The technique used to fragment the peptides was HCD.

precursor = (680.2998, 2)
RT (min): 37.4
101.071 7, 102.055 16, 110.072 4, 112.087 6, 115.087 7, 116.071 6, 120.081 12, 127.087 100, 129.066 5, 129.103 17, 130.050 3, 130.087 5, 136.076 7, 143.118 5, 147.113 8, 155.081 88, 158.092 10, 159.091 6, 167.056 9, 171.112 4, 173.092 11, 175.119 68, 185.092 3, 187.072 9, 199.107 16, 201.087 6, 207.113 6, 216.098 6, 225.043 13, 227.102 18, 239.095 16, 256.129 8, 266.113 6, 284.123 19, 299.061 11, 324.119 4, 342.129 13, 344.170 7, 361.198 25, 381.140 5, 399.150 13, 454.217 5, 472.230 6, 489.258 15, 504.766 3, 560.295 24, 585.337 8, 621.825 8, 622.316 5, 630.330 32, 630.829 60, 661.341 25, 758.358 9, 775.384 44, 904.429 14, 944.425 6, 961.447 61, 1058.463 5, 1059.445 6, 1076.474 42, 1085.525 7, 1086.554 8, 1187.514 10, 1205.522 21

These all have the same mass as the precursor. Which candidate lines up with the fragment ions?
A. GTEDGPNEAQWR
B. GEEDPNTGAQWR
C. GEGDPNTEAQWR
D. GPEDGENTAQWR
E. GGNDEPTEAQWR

Choice D (GPEDGENTAQWR).

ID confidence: 99%
Interpreted peaks: 101.071 immonium Q; 102.055 immonium E; 112.087 immonium R-NH3; 127.087 a2; 155.081 b2; 158.092 y1-NH3; 159.091 immonium W; 173.092 internal-TA; 175.119 y1; 187.072 internal-GE; 199.107 internal-PE-CO; 216.098 internal-NT; 227.102 internal-PE; 256.129 a3; 266.113 b3-H2O; 284.123 b3; 324.119 internal-PED-H2O; 342.129 internal-PED; 344.170 y2-NH3; 361.198 y2; 381.140 b4-H2O; 399.150 b4; 472.230 y3-NH3; 489.258 y3; 560.295 y4; 661.341 y5; 758.358 y6-NH3; 775.384 y6; 904.429 y7; 944.425 y8-NH3; 961.447 y8; 1058.463 y9-H2O; 1059.445 y9-NH3; 1076.474 y9; 1187.514 y10-H2O; 1205.522 y10